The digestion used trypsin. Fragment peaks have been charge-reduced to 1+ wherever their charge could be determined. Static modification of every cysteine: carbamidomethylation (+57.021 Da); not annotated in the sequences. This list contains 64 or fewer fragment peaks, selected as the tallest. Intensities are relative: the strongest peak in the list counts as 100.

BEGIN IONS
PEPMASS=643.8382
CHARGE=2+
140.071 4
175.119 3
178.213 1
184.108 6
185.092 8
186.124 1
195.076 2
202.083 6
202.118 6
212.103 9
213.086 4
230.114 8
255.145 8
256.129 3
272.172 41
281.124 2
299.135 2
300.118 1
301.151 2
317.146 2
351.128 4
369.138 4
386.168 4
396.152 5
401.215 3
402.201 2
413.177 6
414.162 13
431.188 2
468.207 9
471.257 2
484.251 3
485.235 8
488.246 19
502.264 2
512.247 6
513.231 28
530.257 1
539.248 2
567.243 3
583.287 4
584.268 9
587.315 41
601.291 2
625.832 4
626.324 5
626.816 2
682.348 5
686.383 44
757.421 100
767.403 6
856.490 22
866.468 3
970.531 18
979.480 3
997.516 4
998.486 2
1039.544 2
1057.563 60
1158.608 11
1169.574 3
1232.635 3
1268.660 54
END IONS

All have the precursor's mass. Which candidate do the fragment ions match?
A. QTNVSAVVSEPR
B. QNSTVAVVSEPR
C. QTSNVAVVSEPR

(C)
Number of matched b and y ions: 12 for A, 12 for B and 16 for C.

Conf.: 99%
Peak assignments:
175.119 y1
202.083 int SN
202.118 a2
212.103 b2-H2O
213.086 b2-NH3
230.114 b2
255.145 y2-NH3
272.172 y2
299.135 b3-H2O
300.118 b3-NH3
301.151 int SNV
317.146 b3
401.215 y3
402.201 int TSNV
413.177 b4-H2O
414.162 b4-NH3
431.188 b4
488.246 y4
502.264 a5
512.247 b5-H2O
513.231 b5-NH3
530.257 b5
583.287 b6-H2O
584.268 b6-NH3
587.315 y5
601.291 b6
682.348 b7-H2O
686.383 y6
757.421 y7
856.490 y8
970.531 y9
998.486 b10-NH3
1039.544 y10-H2O
1057.563 y10
1158.608 y11